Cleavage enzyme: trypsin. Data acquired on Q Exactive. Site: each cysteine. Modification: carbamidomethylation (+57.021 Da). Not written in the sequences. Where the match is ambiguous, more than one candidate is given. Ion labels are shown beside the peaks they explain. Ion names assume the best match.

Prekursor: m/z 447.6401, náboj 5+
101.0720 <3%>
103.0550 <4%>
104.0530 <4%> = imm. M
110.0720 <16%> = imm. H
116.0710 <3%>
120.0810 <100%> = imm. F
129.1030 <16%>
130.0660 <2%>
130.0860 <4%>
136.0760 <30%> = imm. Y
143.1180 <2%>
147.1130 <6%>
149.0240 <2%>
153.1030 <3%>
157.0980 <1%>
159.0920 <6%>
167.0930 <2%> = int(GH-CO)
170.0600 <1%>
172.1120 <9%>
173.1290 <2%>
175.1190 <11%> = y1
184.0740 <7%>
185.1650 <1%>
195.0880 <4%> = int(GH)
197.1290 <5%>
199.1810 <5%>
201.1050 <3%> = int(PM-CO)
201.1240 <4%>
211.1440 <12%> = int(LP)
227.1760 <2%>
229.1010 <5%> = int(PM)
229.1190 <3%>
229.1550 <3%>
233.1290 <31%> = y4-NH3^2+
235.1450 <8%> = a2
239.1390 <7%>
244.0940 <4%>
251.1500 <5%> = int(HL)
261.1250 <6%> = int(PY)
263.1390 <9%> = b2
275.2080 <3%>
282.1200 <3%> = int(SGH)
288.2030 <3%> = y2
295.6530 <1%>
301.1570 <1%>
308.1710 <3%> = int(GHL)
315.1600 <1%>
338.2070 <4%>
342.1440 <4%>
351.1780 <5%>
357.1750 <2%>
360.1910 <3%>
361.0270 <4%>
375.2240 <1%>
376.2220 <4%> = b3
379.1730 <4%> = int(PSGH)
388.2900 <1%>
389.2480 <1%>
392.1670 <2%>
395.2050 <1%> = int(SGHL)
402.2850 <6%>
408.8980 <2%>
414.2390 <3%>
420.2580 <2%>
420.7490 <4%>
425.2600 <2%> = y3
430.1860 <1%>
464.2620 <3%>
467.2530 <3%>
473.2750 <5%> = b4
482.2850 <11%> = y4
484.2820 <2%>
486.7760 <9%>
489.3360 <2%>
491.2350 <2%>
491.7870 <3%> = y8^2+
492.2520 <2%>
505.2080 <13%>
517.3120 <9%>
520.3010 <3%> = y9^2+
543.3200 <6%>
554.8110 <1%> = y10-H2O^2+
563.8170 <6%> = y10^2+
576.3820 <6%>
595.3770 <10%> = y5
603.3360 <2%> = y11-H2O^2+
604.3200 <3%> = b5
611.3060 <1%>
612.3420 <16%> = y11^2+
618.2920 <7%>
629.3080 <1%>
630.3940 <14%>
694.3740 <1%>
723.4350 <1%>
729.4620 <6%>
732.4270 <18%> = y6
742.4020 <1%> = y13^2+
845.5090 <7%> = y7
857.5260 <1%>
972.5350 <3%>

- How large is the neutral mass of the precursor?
  The value is 2233.164 Da, the product of (m/z − 1.00728) and 5.

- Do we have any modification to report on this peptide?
  None to report.

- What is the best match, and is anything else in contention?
  YVLPMFPYPSGHLHLGHLR
Assignment confidence: 99%

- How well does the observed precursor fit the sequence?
  Since the calculated m/z is 447.6397, the error works out to +1.0 ppm.

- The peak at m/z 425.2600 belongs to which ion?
  Ion: y3. m/z: 425.2600. Corresponds to the last 3 residues (HLR), charge 1+.

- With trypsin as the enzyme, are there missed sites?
  Zero missed sites.

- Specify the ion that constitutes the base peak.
  At m/z 120.0810 the ion is imm. F, which denotes the immonium ion of phenylalanine.